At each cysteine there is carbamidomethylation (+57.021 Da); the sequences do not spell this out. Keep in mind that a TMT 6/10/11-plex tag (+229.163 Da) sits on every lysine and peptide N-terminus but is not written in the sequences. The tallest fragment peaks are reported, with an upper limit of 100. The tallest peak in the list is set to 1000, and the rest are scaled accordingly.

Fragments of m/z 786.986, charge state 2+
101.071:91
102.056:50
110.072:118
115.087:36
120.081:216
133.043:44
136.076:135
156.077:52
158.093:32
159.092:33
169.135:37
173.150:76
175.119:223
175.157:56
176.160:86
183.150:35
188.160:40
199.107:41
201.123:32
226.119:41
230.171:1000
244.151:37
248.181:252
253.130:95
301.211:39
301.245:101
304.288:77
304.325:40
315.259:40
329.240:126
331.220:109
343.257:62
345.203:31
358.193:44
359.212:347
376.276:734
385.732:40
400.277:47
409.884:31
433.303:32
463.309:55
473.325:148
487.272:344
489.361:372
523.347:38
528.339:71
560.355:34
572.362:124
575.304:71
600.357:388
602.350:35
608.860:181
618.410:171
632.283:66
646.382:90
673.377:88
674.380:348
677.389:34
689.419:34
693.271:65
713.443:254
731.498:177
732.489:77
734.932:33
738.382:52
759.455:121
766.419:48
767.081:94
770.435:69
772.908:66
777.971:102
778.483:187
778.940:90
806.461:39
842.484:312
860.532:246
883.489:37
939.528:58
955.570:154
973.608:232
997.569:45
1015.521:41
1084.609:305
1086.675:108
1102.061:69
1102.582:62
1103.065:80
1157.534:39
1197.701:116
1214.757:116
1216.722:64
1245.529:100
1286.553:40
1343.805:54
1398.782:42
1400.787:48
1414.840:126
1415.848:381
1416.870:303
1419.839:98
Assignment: EQIIELELK
Probability: 0.99
Mods: only the fixed ones | Calculated mass: 1571.9540 Da | Share of listed intensity explained: 47% | Bonds covered: 8 of 8 | Observed mass: 1571.957 Da | Residues the ladder does not order: none
Explained peaks: 376.276 = y1 +K, 489.361 = y2 +L, 618.410 = y3 +E, 731.498 = y4 +L, 860.532 = y5 +E, 973.608 = y6 +I, 1214.757 = y8 +QI, 359.212 = b1 +E, 487.272 = b2 +Q, 600.357 = b3 +I, 713.443 = b4 +I, 842.484 = b5 +E, 955.570 = b6 +L, 1084.609 = b7 +E, 1197.701 = b8 +L, 331.220 = a1, 572.362 = a3, 777.971 = parent-H2O++, 101.071 = immonium Q, 102.056 = immonium E, 230.171 = tag ion

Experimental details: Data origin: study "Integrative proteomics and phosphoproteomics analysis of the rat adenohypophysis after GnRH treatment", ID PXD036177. The sample analysed here came from Rattus norvegicus. Sample details: material: adenohypophysis; multiplexed conditions: negative control and GnRH (gonadorelin) treated. Proteins were cut into peptides with trypsin. The measurements used Q Exactive HF as the mass spectrometer and HCD for fragmentation.